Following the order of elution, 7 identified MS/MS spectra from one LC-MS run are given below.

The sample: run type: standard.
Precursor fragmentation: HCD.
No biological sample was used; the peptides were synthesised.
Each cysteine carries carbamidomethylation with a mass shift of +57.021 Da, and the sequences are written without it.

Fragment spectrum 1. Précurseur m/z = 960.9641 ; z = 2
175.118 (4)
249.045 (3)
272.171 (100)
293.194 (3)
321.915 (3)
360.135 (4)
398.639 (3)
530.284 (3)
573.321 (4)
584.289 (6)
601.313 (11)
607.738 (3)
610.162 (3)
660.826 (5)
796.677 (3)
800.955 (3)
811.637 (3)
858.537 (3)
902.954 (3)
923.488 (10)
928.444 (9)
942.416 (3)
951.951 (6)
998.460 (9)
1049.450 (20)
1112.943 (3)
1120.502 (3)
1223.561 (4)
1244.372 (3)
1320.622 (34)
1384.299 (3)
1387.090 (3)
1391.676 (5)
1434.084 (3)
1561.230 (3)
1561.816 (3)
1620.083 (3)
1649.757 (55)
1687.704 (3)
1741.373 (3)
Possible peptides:
#1 KLCQAPGPAPGGEEAADPR (90%)
Peak annotations:
272.171 y2
1649.757 b17
1320.622 y14
601.313 b5
923.488 b9
998.460 y10
951.951 precursor-H2O++
584.289 b5-NH3
1391.676 y15
360.135 internal-CQA
1223.561 y13
573.321 a5
175.118 y1
530.284 b4

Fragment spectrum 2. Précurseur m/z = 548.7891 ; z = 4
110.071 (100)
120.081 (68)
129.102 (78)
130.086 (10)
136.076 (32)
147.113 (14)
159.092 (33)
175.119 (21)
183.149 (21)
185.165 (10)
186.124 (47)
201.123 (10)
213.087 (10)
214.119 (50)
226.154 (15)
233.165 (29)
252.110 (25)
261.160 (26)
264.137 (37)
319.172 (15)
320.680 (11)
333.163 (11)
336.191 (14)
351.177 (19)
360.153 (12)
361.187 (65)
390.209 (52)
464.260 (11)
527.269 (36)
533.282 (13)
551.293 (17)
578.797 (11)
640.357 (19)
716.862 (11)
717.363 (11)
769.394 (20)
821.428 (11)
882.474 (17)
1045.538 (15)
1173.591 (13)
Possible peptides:
#1 HNVLSPGWKQYLELHASGR (99%)
Peak annotations:
110.071 imm. H
390.209 y4
214.119 y6+++
264.137 y5++
527.269 y5
159.092 imm. W
136.076 imm. Y
252.110 b2
175.119 y1
769.394 y7
640.357 y6
351.177 b3
551.293 b5
882.474 y8
1045.538 y9
319.172 y3
1173.591 y10
533.282 b5-H2O
320.680 y6++
333.163 b3-H2O
821.428 y14++
464.260 b4
201.123 internal-LS

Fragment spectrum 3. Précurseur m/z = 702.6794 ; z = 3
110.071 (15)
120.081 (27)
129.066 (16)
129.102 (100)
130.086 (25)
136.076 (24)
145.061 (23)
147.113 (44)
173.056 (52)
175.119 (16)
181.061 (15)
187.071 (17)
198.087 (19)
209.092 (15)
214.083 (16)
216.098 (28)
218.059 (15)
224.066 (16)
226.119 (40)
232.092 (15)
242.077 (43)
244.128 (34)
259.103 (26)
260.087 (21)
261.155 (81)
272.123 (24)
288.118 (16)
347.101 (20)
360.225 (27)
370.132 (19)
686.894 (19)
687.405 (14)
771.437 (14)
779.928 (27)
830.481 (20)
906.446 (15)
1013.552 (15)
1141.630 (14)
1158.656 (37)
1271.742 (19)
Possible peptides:
#1 DGSQCGETLSQIRNSIVNK (99%)
Peak annotations:
129.102 y1-H2O
261.155 y2
173.056 b2
147.113 y1
242.077 b3-H2O
1158.656 y10
244.128 y2-NH3
216.098 internal-SQ
360.225 y3
779.928 y14++
130.086 y1-NH3
145.061 a2
260.087 b3
830.481 y7
347.101 internal-CGE
1271.742 y11
198.087 internal-SQ-H2O
370.132 b4-H2O
686.894 y12++
187.071 internal-GE
288.118 internal-GET
218.059 internal-CG
232.092 a3
1141.630 y10-NH3

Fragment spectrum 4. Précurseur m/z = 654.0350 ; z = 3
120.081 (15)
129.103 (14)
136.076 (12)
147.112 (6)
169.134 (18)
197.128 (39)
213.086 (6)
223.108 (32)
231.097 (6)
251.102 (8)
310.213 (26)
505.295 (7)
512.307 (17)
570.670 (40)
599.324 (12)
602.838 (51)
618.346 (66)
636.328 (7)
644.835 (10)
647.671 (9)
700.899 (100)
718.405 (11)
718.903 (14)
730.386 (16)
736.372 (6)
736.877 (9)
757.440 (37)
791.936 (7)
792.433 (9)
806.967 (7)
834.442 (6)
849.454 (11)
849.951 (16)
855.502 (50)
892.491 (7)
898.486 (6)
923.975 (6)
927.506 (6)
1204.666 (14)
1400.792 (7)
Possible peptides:
#1 SYPVIPVPSKGSFGGVLQK (90%)
Peak annotations:
700.899 y14++
602.838 y12++
855.502 y17++
570.670 y17+++
197.128 internal-PV
757.440 y15++
223.108 a2
310.213 internal-PVI
169.134 internal-PV-CO
120.081 imm. F
1204.666 y12
129.103 y1-H2O
136.076 imm. Y
251.102 b2
1400.792 y14
892.491 y9
806.967 y16++
898.486 b18-H2O++
147.112 y1

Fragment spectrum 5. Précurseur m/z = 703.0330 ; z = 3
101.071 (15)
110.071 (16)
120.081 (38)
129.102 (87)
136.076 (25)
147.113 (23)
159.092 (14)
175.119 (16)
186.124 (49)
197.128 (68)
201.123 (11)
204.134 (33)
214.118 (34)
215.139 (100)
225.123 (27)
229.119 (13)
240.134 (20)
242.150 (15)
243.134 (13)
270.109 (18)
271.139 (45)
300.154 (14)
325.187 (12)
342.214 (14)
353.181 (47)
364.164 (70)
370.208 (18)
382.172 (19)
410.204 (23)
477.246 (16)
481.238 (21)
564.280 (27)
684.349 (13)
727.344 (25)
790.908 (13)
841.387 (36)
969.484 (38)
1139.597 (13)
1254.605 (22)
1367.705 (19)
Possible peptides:
#1 ELQGVNVIDAVKNYSICGK (99%)
Peak annotations:
215.139 a2
129.102 y1-H2O
364.164 y3
186.124 y2-H2O
353.181 b3-H2O
271.139 internal-GVN
969.484 y8
841.387 y7
214.118 internal-VN
204.134 y2
564.280 y5
225.123 b2-H2O
136.076 imm. Y
727.344 y6
410.204 b4-H2O
147.113 y1
1254.605 y11
1367.705 y12
370.208 internal-GVNV
477.246 y4
101.071 imm. Q
242.150 internal-LQ
342.214 internal-VKN
300.154 internal-IDA
1139.597 y10
684.349 y12++
229.119 internal-ID
243.134 b2
790.908 y14++
201.123 internal-SI

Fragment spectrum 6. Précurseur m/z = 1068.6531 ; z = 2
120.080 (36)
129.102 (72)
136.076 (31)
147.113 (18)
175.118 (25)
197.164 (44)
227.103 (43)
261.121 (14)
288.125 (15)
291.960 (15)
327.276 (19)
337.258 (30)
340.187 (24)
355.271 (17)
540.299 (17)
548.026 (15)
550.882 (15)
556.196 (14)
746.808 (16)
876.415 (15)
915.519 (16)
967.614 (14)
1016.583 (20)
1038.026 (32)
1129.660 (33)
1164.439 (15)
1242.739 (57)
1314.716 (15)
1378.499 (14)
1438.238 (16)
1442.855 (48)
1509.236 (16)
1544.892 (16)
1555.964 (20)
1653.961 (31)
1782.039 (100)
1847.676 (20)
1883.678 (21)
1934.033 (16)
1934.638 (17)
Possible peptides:
#1 KLLPELSLLITTRPTALEK (90%)
Peak annotations:
1782.039 y16
129.102 y1-H2O
1242.739 y11
1442.855 y13
1129.660 y10
337.258 b3-H2O
340.187 internal-LPE
1555.964 y14
1016.583 y9
327.276 a3
147.113 y1
355.271 b3
915.519 y8

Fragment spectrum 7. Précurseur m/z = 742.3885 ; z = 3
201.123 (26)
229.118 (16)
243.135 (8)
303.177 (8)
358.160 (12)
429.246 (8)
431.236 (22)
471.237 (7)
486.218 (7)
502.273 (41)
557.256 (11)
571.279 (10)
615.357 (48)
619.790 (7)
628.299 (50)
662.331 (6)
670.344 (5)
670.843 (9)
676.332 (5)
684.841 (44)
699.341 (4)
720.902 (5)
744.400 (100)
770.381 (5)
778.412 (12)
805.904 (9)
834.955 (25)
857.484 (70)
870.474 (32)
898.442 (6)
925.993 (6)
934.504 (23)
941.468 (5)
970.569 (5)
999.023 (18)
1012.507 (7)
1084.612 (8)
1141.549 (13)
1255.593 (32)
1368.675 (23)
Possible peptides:
#1 DLEQALDRAENIIEIAQQR (99%)
Peak annotations:
744.400 y6
857.484 y7
628.299 b11++
615.357 y5
684.841 b12++
502.273 y4
870.474 y15++
1255.593 b11
201.123 a2
834.955 y14++
934.504 y16++
1368.675 b12
431.236 y3
999.023 y17++
229.118 b2
1141.549 b10
778.412 y13++
358.160 b3
557.256 b5
571.279 b10++
805.904 b14++
429.246 y7++
303.177 y2
243.135 internal-LE
1084.612 y9
1012.507 b9
619.790 b11-NH3++
486.218 b4
471.237 b8++
925.993 y16-NH3++
676.332 b12-NH3++
941.468 b8
670.344 b6
720.902 y12++
970.569 y8